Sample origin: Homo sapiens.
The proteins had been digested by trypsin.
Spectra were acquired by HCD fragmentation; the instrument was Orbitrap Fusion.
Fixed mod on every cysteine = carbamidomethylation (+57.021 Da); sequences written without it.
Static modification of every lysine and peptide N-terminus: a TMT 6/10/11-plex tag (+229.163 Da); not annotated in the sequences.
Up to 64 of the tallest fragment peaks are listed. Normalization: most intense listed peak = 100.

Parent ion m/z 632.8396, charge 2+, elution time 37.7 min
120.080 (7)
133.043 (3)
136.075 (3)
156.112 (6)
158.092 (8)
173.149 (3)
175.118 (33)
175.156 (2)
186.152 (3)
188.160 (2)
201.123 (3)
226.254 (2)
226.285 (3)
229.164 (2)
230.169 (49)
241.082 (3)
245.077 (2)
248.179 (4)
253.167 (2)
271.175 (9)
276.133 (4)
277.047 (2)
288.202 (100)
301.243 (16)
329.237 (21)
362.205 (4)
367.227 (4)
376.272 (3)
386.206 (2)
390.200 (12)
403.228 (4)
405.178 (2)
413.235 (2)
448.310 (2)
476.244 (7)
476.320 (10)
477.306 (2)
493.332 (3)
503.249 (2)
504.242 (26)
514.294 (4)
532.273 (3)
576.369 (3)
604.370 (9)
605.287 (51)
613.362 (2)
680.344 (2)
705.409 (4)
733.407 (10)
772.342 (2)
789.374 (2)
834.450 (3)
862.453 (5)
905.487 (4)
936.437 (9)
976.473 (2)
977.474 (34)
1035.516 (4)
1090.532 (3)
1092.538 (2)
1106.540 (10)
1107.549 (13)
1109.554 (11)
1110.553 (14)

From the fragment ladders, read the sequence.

At charge 2+, a precursor m/z of 632.8396 gives a neutral mass of 1263.665 Da.

Reading the y ions from the C-terminus, with water plus a proton (19.018) as the start:
y1 175.118: +156.100 = R
y2 288.202: +113.084 = L/I
y3 403.228: +115.026 = D
y4 532.273: +129.045 = E
y6 789.374: +257.101 = a gap that could be A + W, or C(+57.02) + P, or E + Q
y7 936.437: +147.063 = F
The last y ion falls 328.23 short of MH+, which corresponds to V with the terminal +229.16

The b ions, taken from the N-terminus, build up from a proton (1.007):
b1 329.237: +328.230 = V with the terminal +229.16
b3 604.370: +275.133 = a gap that could be F + Q
b4 733.407: +129.037 = E
b5 862.453: +129.046 = E
b6 977.474: +115.021 = D
Going from the last b ion to the whole peptide (MH+ minus water): 269.19 = a gap that could be L/I + R

Between the cleavages of b 604.370 and y 789.374, by the precursor mass: 128.06 = Q

The peptide assignment is VFQEEDLR, for which the calculated mass is 1263.666 Da. The steps do not tell L from I, so the letters chosen there are not shown by the ladders.

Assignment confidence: 99%
Assigned peaks: y1 175.118, y2 288.202, y3 403.228, y4 532.273, y6 789.374, y7 936.437, b1 329.237, b3 604.370, b4 733.407, b5 862.453, b6 977.474, y1-NH3 158.092, y2-NH3 271.175, y3-NH3 386.206, y6-NH3 772.342, a1 301.243, a2 448.310, a3 576.369, a4 705.409, a5 834.450, ED internal 245.077, FQ internal 276.133, FQE internal 405.178, immonium F 120.080, intact tag 230.169